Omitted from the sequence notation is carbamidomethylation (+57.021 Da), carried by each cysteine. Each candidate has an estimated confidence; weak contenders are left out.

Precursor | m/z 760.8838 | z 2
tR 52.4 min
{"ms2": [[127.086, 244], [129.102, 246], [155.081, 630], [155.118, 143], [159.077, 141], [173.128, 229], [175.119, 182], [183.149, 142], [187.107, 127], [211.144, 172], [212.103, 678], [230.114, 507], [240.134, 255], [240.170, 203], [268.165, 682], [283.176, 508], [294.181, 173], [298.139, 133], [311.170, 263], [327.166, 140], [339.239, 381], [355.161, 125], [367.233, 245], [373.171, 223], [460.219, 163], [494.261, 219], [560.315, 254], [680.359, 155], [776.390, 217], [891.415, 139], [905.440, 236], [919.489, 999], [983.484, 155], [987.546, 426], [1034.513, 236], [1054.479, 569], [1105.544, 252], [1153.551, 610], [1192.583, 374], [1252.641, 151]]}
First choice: AGTVSADPAASVAEFK
Reliability: 99%
Alternative assignments: -
PTMs: none; Molecular formula: C66H105N17O24; Bond coverage: 8 of 15; Organism: Phaeocystis antarctica; Observed mass: 1519.753 Da; Order not fixed by the main ion series: A1-T3, P8-A10, S11-V12, A13-E14, F15-K16
Annotated peaks: y2 (294.18) | y4 (494.26) | y6 (680.36) | y9 (919.49) | y10 (1034.51) | y11 (1105.54) | y12 (1192.58) | b3 (230.11) | y1-H2O (129.10) | b3-H2O (212.10) | b4-H2O (311.17) | int PAA (240.13) | int PAAS (327.17) | int ADPA (355.16) | int VSAD (373.17)
Another precursor seems to contribute: GPLVVYDTDNGITR (2+), giving b2 (155.08) | y1 (175.12) | b3 (268.17) | b4 (367.23) | y5 (560.32) | y7 (776.39) | y8 (891.42) | y9 (1054.48) | y10 (1153.55)

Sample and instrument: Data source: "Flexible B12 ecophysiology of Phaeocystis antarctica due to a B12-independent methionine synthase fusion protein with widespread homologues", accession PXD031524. Sample source (organism): Phaeocystis antarctica. Cleavage enzyme: trypsin. Data were collected on Q Exactive.